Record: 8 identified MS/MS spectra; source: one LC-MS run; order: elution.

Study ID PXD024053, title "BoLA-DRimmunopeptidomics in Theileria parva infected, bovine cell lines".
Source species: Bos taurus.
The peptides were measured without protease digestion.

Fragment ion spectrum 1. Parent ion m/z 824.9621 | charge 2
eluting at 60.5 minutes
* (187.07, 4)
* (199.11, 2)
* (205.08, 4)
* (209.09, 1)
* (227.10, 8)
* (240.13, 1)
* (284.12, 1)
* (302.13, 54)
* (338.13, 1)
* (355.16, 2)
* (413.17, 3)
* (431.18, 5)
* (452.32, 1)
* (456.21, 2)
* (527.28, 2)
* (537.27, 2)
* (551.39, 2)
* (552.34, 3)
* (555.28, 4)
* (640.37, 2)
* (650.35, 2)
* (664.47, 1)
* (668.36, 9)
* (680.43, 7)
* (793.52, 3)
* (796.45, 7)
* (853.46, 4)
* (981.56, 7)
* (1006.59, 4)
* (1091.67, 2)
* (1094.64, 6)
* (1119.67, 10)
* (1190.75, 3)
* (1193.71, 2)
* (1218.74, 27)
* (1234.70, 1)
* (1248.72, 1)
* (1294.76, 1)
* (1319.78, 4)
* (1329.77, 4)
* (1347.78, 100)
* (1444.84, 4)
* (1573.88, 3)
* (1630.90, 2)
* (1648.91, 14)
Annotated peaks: {"205.08": "y(2)+ +EG", "302.13": "y(3)+ +P", "431.18": "y(4)+ +E", "853.46": "y(8)+", "981.56": "y(9)+ +K", "1094.64": "y(10)+ +I", "1193.71": "y(11)+ +V", "1294.76": "y(12)+ +T", "240.13": "b(2)+ +[-17.0265]-QK", "355.16": "b(3)+ +D", "456.21": "b(4)+ +T", "555.28": "b(5)+ +V", "668.36": "b(6)+ +I", "796.45": "b(7)+ +K", "1006.59": "b(9)+ +PL", "1119.67": "b(10)+ +L", "1218.74": "b(11)+ +V", "1347.78": "b(12)+ +E", "1444.84": "b(13)+ +P", "1573.88": "b(14)+ +E", "187.07": "y(2)-H2O+", "284.12": "y(3)-H2O+", "413.17": "y(4)-H2O+", "338.13": "b(3)-NH3+", "537.27": "b(5)-H2O+", "650.35": "b(6)-H2O+", "1329.77": "b(12)-H2O+", "527.28": "a(5)+", "640.37": "a(6)+", "1091.67": "a(10)+", "1190.75": "a(11)+", "1319.78": "a(12)+", "1648.91": "precursor+", "199.11": "EP-CO internal", "209.09": "EP-H2O internal", "227.10": "EP internal", "452.32": "IKPL internal", "552.34": "PLLVE internal"}
Proposed sequence: [-17.0265]-QKDTVIKPLLVEPEG (confidence 0.99)
Elemental formula: C75H125N17O24; Monoisotopic mass: 1647.9083 Da; Share of listed intensity explained: 95%

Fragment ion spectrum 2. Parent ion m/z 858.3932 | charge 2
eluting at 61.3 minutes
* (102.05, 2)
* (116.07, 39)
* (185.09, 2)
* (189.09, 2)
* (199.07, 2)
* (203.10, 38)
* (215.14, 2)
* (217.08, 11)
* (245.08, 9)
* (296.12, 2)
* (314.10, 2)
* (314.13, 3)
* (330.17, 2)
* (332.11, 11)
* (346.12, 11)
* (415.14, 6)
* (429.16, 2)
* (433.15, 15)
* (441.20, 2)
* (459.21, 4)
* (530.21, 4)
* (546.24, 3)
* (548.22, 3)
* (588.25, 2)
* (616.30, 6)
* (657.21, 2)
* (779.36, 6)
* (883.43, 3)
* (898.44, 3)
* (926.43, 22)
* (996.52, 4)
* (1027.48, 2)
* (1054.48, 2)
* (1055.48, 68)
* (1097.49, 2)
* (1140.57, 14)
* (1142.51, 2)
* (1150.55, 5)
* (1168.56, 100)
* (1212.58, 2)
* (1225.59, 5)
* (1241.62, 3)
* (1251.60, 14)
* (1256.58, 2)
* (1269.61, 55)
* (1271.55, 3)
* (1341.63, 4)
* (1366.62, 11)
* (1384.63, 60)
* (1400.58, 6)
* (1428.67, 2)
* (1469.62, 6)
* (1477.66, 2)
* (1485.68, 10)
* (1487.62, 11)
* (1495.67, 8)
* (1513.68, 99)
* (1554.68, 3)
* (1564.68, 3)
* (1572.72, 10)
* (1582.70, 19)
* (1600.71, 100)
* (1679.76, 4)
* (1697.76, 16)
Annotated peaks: {"116.07": "y(1)+ +P", "203.10": "y(2)+ +S", "548.22": "y(5)+ +TDE", "1256.58": "y(10)+", "616.30": "b(6)+", "779.36": "b(7)+ +Y", "926.43": "b(8)+ +F", "1055.48": "b(9)+ +E", "1168.56": "b(10)+ +I", "1269.61": "b(11)+ +T", "1384.63": "b(12)+ +D", "1513.68": "b(13)+ +E", "1600.71": "b(14)+ +S", "185.09": "y(2)-H2O+", "314.13": "y(3)-H2O+", "429.16": "y(4)-H2O+", "530.21": "y(5)-H2O+", "1150.55": "b(10)-H2O+", "1251.60": "b(11)-H2O+", "1366.62": "b(12)-H2O+", "1495.67": "b(13)-H2O+", "1582.70": "b(14)-H2O+", "898.44": "a(8)+", "1027.48": "a(9)+", "1140.57": "a(10)+", "1241.62": "a(11)+", "1485.68": "a(13)+", "1572.72": "a(14)+", "189.09": "TD-CO internal", "199.07": "TD-H2O internal", "215.14": "IT internal", "217.08": "TD internal", "245.08": "DE internal", "314.10": "DES-H2O internal", "330.17": "ITD internal", "332.11": "DES internal", "346.12": "TDE internal", "433.15": "TDES internal", "459.21": "EITD internal", "102.05": "imm. E"}
Proposed sequence: GDSSIRYFEITDESP (confidence 0.99)
Elemental formula: C74H110N18O29; Monoisotopic mass: 1714.7686 Da; Share of listed intensity explained: 89%

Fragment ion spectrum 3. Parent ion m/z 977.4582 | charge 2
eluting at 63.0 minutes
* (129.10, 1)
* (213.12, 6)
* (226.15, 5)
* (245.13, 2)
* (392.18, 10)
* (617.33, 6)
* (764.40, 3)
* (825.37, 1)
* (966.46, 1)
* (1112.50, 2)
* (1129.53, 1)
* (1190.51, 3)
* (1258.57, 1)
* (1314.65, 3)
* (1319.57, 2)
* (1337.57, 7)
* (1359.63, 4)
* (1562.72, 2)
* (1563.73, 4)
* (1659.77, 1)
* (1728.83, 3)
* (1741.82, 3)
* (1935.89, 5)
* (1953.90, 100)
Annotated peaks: {"392.18": "y(3)+ +PFE", "617.33": "y(5)+ +PK", "764.40": "y(6)+ +F", "966.46": "y(8)+ +MA", "1129.53": "y(9)+ +Y", "1258.57": "y(10)+ +E", "1359.63": "y(11)+ +T", "1728.83": "y(15)+", "825.37": "b(8)+", "1190.51": "b(11)+ +YMA", "1337.57": "b(12)+ +F", "1562.72": "b(14)+ +PK", "1659.77": "b(15)+ +P", "1112.50": "y(9)-NH3+", "1319.57": "b(12)-H2O+", "1953.90": "precursor+"}
Proposed sequence: [-17.0265]-QNPSGKTEYMAFPKPFE (confidence 0.99)
Elemental formula: C90H128N20O27S; Monoisotopic mass: 1952.8979 Da; Share of listed intensity explained: 84%

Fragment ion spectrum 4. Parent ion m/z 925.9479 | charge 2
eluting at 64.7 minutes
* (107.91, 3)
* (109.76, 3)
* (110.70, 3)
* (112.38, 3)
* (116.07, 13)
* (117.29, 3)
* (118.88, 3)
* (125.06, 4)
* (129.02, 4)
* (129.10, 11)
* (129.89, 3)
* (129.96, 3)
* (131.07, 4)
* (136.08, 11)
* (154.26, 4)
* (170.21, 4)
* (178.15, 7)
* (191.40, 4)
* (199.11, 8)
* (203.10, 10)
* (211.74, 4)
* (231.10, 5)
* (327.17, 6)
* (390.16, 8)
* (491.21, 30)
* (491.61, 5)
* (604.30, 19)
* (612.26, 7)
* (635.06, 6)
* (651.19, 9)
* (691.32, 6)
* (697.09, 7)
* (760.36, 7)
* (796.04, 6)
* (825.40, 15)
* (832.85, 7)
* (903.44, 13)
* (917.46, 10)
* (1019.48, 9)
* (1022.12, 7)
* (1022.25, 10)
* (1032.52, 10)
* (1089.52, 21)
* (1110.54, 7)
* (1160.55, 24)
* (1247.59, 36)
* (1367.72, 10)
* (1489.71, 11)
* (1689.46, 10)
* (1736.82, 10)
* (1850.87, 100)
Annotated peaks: {"116.07": "y(1)+ +P", "203.10": "y(2)+ +S", "903.44": "y(9)+", "1089.52": "y(10)+ +W", "1160.55": "y(11)+ +A", "1247.59": "y(12)+ +S", "1489.71": "y(14)+ +EI", "199.11": "b(2)+ +TP", "491.21": "b(4)+ +YE", "604.30": "b(5)+ +I", "1019.48": "b(9)+", "1850.87": "precursor+", "390.16": "PYE internal", "136.08": "imm. Y"}
Proposed sequence: TPYEISAWAKTDLGDSP (confidence 0.99)
Elemental formula: C83H123N19O29; Monoisotopic mass: 1849.8734 Da; Share of listed intensity explained: 58%

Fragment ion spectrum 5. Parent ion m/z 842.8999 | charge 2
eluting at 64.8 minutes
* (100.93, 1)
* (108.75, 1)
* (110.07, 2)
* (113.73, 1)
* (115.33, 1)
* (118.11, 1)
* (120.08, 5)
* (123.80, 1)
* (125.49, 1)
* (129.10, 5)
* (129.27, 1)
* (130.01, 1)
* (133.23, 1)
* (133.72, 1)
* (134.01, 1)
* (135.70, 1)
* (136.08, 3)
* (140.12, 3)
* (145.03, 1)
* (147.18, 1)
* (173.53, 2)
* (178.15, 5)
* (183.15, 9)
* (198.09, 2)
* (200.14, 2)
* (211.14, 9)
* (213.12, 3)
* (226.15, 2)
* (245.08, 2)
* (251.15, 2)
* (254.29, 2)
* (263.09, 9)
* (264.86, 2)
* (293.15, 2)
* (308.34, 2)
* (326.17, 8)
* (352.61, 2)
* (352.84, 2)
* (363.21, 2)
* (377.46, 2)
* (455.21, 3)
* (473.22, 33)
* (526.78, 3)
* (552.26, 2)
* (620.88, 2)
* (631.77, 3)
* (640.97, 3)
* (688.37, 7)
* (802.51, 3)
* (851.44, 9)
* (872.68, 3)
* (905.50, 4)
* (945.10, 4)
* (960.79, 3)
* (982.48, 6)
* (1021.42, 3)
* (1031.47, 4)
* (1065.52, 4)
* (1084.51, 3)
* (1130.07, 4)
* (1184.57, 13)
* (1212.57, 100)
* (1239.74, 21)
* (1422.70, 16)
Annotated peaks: {"263.09": "y(2)+ +DE", "473.22": "y(4)+ +PI", "688.37": "b(6)+", "851.44": "b(7)+ +Y", "982.48": "b(8)+ +M", "1212.57": "b(10)+ +TE", "1422.70": "b(12)+ +PI", "245.08": "y(2)-H2O+", "455.21": "y(4)-H2O+", "1065.52": "b(9)-H2O+", "1184.57": "a(10)+", "183.15": "PI-CO internal", "211.14": "PI internal", "326.17": "PID internal", "120.08": "imm. F", "136.08": "imm. Y"}
Proposed sequence: RGFEVVYMTEPIDE (confidence 0.90)
Elemental formula: C75H113N17O25S; Monoisotopic mass: 1683.7814 Da; Share of listed intensity explained: 65%

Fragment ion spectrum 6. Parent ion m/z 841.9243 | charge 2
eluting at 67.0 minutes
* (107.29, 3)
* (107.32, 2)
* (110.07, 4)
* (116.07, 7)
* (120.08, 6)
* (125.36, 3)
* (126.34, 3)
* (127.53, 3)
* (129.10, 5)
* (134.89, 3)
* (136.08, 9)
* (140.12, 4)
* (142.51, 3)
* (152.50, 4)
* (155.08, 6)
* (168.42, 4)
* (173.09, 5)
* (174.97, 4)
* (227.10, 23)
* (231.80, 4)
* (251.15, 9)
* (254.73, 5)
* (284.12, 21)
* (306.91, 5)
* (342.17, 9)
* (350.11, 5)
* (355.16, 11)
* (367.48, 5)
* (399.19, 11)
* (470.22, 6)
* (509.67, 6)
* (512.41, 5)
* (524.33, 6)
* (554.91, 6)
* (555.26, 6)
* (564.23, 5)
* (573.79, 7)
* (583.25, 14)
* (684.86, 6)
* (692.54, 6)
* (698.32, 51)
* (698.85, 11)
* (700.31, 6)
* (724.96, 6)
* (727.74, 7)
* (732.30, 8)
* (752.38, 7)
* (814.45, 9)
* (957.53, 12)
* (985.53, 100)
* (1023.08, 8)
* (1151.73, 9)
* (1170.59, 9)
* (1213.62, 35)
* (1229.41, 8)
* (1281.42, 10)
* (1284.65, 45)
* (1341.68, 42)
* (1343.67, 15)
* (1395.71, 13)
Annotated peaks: {"116.07": "y(1)+ +P", "342.17": "y(3)+ +PE", "399.19": "y(4)+ +G", "470.22": "y(5)+ +A", "698.32": "y(7)+ +PM", "173.09": "b(2)+ +AT", "985.53": "b(9)+", "1213.62": "b(11)+ +PM", "1284.65": "b(12)+ +A", "1341.68": "b(13)+ +G", "227.10": "y(2)-H2O+", "583.25": "y(6)-H2O+", "155.08": "b(2)-H2O+", "957.53": "a(9)+", "284.12": "GPE internal", "355.16": "AGPE internal"}
Proposed sequence: ATPMLMRALPMAGPEP (confidence 0.90)
Elemental formula: C73H123N19O20S3; Monoisotopic mass: 1681.8354 Da; Share of listed intensity explained: 59%

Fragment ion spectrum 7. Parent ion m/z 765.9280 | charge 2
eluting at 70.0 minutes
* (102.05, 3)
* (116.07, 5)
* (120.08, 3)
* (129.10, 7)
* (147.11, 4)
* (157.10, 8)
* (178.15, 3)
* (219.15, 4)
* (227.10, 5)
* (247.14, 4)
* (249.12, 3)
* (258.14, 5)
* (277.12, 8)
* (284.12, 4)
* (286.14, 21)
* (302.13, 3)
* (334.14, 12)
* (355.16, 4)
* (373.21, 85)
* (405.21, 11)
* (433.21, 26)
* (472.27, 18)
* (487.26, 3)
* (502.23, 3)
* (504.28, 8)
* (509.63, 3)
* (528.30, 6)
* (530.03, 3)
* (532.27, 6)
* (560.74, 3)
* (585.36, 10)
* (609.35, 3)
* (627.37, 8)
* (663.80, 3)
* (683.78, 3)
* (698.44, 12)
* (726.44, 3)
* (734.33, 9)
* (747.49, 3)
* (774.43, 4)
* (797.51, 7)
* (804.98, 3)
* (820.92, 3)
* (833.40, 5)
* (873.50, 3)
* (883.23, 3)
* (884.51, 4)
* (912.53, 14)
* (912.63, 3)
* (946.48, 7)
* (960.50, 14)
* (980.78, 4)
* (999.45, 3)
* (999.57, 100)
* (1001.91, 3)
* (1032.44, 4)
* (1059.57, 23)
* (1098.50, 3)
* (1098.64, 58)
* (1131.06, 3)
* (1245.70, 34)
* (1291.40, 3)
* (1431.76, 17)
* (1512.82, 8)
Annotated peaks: {"147.11": "y(1)+ +K", "373.21": "y(3)+ +PE", "472.27": "y(4)+ +V", "585.36": "y(5)+ +L", "698.44": "y(6)+ +L", "797.51": "y(7)+ +V", "912.53": "y(8)+ +D", "999.57": "y(9)+ +S", "1098.64": "y(10)+ +V", "1245.70": "y(11)+ +F", "1431.76": "y(13)+ +GE", "157.10": "b(2)+ +VG", "286.14": "b(3)+ +E", "433.21": "b(4)+ +F", "532.27": "b(5)+ +V", "734.33": "b(7)+ +SD", "833.40": "b(8)+ +V", "946.48": "b(9)+ +L", "1059.57": "b(10)+ +L", "129.10": "a(2)+", "258.14": "a(3)+", "405.21": "a(4)+", "504.28": "a(5)+", "219.15": "FV-CO internal", "227.10": "PE internal", "247.14": "FV internal", "249.12": "EF-CO internal", "277.12": "EF internal", "284.12": "VSD-H2O internal", "302.13": "VSD internal", "334.14": "GEF internal", "102.05": "imm. E", "120.08": "imm. F"}
Proposed sequence: VGEFVSDVLLVPEK (confidence 0.99)
Elemental formula: C71H115N15O22; Monoisotopic mass: 1529.8341 Da; Share of listed intensity explained: 82%

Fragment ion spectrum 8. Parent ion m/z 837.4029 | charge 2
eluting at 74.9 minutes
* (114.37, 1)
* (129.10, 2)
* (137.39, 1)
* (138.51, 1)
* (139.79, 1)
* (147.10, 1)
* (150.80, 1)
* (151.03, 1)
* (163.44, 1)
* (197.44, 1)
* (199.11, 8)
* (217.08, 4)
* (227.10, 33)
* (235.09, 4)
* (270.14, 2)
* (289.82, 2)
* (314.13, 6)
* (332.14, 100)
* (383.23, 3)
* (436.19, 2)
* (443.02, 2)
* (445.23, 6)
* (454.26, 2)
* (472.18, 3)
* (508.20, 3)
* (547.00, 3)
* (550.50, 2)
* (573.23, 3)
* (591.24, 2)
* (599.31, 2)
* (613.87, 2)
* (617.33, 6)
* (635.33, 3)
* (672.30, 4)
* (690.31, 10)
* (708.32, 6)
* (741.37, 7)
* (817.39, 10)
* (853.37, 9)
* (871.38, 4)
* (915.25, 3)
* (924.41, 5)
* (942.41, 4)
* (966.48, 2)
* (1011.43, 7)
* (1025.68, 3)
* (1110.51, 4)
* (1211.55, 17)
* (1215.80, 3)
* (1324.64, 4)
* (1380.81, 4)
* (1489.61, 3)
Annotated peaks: {"235.09": "y(2)+ +ES", "332.14": "y(3)+ +P", "445.23": "y(4)+ +L", "966.48": "y(9)+", "217.08": "b(2)+ +ES", "508.20": "b(5)+ +GSF", "708.32": "b(7)+ +TV", "871.38": "b(8)+ +Y", "942.41": "b(9)+ +A", "314.13": "y(3)-H2O+", "591.24": "b(6)-H2O+", "690.31": "b(7)-H2O+", "853.37": "b(8)-H2O+", "924.41": "b(9)-H2O+", "1011.43": "b(10)-H2O+", "1110.51": "b(11)-H2O+", "1211.55": "b(12)-H2O+", "1324.64": "b(13)-H2O+", "199.11": "PE-CO internal", "227.10": "PE internal"}
Proposed sequence: ESGSFTVYASVTLPES (confidence 0.99)
Elemental formula: C74H112N16O28; Monoisotopic mass: 1672.7832 Da; Share of listed intensity explained: 73%